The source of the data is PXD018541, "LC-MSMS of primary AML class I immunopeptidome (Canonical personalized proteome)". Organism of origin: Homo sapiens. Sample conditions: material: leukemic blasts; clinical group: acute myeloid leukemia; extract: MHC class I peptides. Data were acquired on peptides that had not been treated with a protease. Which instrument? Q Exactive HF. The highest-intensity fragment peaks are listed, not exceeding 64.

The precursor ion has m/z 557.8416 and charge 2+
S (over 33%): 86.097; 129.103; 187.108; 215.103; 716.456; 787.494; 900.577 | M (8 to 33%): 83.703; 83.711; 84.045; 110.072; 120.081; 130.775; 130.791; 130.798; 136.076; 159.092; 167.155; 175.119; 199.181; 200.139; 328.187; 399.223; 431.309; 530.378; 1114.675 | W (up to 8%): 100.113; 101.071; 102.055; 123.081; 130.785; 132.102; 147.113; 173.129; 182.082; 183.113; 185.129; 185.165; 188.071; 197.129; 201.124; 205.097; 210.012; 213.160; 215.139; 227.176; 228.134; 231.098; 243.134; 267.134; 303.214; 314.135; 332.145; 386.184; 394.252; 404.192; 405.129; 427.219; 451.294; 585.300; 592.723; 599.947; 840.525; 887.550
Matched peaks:
86.097 imm(L/I)
159.092 imm(W)
175.119 y1
185.129 internal LA
185.165 internal VL-CO
187.108 a2
213.160 internal VL
215.103 b2
303.214 y2
328.187 b3
394.252 y6++
399.223 b4
431.309 y3
530.378 y4
585.300 b5
716.456 y5
787.494 y6
900.577 y7
1114.675 precursor
Candidate sequences: {"DVLAWVKKR": "99%"}
PTMs: none
Chemical formula: C52H87N15O12
Monoisotopic mass: 1113.6659 Da
Intensity explained: 58%
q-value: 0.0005
Neutral mass: 1113.669 Da